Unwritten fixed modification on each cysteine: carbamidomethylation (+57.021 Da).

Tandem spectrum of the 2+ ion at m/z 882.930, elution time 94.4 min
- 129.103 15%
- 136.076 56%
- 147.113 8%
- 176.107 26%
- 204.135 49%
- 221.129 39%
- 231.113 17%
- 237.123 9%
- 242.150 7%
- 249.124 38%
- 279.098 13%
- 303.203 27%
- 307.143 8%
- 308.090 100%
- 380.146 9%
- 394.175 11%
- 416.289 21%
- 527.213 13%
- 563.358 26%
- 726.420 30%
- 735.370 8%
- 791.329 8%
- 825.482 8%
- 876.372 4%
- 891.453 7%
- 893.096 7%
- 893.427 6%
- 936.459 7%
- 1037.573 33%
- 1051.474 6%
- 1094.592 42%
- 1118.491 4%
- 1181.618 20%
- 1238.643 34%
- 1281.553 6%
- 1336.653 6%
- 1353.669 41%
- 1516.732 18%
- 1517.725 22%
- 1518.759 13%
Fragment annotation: y1 147.113 | y2 204.135 | y3 303.203 | y4 416.289 | y5 563.358 | y6 726.420 | y7 825.482 | y9 1037.573 | y10 1094.592 | y11 1181.618 | y12 1238.643 | y13 1353.669 | y14 1516.732 | b2 249.124 | b4 527.213 | y1-H2O 129.103 | y13-NH3 1336.653 | b2-H2O 231.113 | b3-H2O 394.175 | a2 221.129 | internal YD 279.098 | internal TYD 380.146 | internal PDVYFL 735.370 | Imm-Y 136.076 | y14 M+1 1517.725
Assignment: FTYDGSGPDVYFLVGK, 0.99
Chemical formula: C84H117N17O25
Monoisotopic mass: 1763.8407 Da
Share of listed intensity explained: 73%
Bonds covered: 13 of 15
Source protein: DM13 domain-containing protein (8030398, B7PRR8)
Position in protein: 91-106
Precursor neutral mass: 1763.845 Da
Order not shown by the fragments: F1-T2, P8-D9

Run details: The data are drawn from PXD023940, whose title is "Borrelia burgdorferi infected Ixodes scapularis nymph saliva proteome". The sample: organism: Ixodes scapularis; material: saliva. The peptides come from proteins digested with trypsin. Instrument | Q Exactive.